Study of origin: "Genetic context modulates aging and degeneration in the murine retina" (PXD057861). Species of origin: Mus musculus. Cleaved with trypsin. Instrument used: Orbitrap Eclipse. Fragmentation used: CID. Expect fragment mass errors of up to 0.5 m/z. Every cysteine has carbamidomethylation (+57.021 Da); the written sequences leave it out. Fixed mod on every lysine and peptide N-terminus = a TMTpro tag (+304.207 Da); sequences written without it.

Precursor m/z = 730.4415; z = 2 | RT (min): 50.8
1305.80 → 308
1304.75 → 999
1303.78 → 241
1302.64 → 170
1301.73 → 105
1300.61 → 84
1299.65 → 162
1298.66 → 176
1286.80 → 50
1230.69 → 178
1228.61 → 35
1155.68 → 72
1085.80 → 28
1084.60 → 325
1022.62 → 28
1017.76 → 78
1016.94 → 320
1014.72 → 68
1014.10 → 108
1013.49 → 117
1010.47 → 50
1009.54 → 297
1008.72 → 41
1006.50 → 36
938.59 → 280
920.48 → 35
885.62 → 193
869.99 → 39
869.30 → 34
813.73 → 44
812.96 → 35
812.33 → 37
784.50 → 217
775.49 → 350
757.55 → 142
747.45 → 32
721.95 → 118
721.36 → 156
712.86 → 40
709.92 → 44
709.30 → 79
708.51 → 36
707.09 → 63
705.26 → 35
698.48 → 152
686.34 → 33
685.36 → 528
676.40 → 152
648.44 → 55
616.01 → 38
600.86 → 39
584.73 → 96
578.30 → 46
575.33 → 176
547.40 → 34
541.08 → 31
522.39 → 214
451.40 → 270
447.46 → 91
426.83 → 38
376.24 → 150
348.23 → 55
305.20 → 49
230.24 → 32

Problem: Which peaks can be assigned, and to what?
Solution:
y1 +K 451.40
y2 +A 522.39
y3 +Y 685.36
y4 +V 784.50
y5 +T 885.62
y6 +Q 1013.49
y7 +A 1084.60
b1 +A 376.24
b2 +A 447.46
b3 +Q 575.33
b4 +T 676.40
b5 +V 775.49
b6 +Y 938.59
b7 +A 1009.54
b5-H2O 757.55
b6-H2O 920.48
a1 348.23
a3 547.40
a4 648.44
a5 747.45
precursor-H2O²⁺ 721.36
y3+i 686.34
b7+i 1010.47
y7+i 1085.80

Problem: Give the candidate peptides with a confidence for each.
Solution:
1) AAQTVYAK [99%]

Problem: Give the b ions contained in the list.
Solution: b1, b2, b3, b4, b5, b6 and b7.